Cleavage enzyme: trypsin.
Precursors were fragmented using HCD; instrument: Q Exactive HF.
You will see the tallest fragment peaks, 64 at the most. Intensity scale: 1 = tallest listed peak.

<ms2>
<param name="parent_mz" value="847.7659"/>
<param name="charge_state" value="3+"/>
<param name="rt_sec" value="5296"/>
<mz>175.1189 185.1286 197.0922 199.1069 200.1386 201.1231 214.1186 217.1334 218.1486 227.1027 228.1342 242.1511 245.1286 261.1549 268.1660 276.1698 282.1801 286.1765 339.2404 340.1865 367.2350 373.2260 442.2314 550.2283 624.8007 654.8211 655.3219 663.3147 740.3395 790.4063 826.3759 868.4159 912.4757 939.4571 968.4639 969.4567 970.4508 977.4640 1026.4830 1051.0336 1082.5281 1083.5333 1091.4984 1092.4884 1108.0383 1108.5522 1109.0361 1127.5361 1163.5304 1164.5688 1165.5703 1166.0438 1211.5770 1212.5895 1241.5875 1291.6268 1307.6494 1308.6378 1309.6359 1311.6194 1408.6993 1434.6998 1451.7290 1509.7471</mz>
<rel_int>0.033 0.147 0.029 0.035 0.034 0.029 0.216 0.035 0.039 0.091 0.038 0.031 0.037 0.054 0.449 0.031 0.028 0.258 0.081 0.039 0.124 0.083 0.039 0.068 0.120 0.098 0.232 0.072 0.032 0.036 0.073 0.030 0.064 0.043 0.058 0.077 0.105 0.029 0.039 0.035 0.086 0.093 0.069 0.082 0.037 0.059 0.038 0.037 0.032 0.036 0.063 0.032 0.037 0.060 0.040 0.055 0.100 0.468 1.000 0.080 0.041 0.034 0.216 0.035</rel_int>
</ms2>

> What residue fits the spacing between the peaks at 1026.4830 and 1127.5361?
Difference 101.0531, in line with threonine (T) (residue mass 101.0477).

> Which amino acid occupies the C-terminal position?
Lysine (K)

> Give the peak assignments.
197.0922	b2-NH3
214.1186	b2
261.1549	y2
339.2404	int KPI
373.2260	int PFK
442.2314	b4
550.2283	y4
663.3147	y5
790.4063	y13++
826.3759	y6
912.4757	y15++
939.4571	y7
968.4639	y16-NH3++
1026.4830	y8
1083.5333	b18++
1108.0383	y18++
1127.5361	y9
1164.5688	y19++
1212.5895	y20-H2O++
1241.5875	y10
1434.6998	y12-NH3
1451.7290	y12

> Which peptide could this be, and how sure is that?
VNIDFEPFKPINTSLYLC[Propionamide]DNK - 0.90

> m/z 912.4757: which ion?
m/z 912.4757 is due to y15++, that is, the last 15 residues (PFKPINTSLYLCDNK), charge 2+.